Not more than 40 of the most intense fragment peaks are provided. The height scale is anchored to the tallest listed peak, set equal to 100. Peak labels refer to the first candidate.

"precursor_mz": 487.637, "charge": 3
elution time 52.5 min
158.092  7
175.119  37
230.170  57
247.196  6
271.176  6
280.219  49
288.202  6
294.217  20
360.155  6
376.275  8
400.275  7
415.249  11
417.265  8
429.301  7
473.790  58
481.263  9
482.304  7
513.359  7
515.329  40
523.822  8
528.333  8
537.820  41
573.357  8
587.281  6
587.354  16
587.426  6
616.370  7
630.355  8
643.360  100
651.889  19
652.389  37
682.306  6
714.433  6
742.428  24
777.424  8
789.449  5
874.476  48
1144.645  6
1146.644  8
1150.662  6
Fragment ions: 175.119 = y_1 +R, 288.202 = y_2 +I, 515.329 = y_4 +QV, 630.355 = y_5 +D, 777.424 = y_6 +F, 874.476 = y_7 +P, 587.426 = b_1 +(tmt)-K(tmt), 294.217 = b_1^2, 473.790 = b_4^2 +PFD, 537.820 = b_5^2 +Q, 587.354 = b_6^2 +V, 158.092 = y_1-17, 271.176 = y_2-17, 360.155 = internal PFD, 587.281 = internal PFDQV, 230.170 = tag ion
Putative peptide: (tmt)-K(tmt)PFDQVIR (very strong, 99%)
PTMs: a TMT 6/10/11-plex tag on the N-terminus and a TMT 6/10/11-plex tag on K1 | Formula: C62[13C]8H115N15[15N]2O16 | Intensity explained: 50% | Backbone bonds with an ion: 7 of 7 | Protein match: alanine transaminase (Alat, Q9VYD9) | Position in protein: 138-145 | Taxon: Drosophila melanogaster

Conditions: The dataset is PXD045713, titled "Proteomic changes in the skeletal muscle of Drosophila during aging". Sample organism: Drosophila melanogaster. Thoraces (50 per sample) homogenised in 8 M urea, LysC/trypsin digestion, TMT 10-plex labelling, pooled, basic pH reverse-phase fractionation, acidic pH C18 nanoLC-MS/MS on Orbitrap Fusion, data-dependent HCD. Experimental condition: run type: fraction series; strain: w1118; material: thorax (skeletal muscle), male; mixed conditions: age 1 week and 8 weeks; fraction: 5. The protease used was trypsin. Acquisition details: instrument Orbitrap Fusion, fragmentation HCD.